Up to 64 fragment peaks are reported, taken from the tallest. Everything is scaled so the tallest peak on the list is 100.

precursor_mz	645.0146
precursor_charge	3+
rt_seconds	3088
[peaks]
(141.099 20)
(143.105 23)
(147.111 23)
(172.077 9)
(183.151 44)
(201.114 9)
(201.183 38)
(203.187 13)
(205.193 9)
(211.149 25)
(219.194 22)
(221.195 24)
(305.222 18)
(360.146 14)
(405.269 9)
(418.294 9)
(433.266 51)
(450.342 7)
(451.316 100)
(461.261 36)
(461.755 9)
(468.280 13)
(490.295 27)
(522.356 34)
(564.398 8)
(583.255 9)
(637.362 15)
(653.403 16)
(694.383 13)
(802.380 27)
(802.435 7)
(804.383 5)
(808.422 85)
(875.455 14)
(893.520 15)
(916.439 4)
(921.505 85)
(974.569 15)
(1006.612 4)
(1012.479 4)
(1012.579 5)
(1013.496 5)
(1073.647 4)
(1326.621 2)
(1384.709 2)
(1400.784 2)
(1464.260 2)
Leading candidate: (+304.21)-QGFGNLPIC(+45.99)MAK(+304.21)
P(correct): 99%
Monoisotopic mass: 1932.0245 Da; Matched intensity: 49%; Neutral mass: 1932.022 Da; Order taken from the database: P7-I8
Assigned peaks: a1 405.269, b1 433.266, y1 451.316, b2 490.295, y2 522.356, b3 637.362, y3 653.403, b4 694.383, y4 802.380, b5 808.422, b6 921.505

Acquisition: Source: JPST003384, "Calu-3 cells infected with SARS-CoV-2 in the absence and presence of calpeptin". Source species: Homo sapiens. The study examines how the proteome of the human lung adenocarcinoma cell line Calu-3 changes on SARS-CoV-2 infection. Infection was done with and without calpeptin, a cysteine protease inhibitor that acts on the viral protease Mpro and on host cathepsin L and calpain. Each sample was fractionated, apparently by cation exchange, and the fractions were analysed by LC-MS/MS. The sample: strain: Calu-3; material: cells. Digestion protease: trypsin. The spectra were recorded on TripleTOF 5600.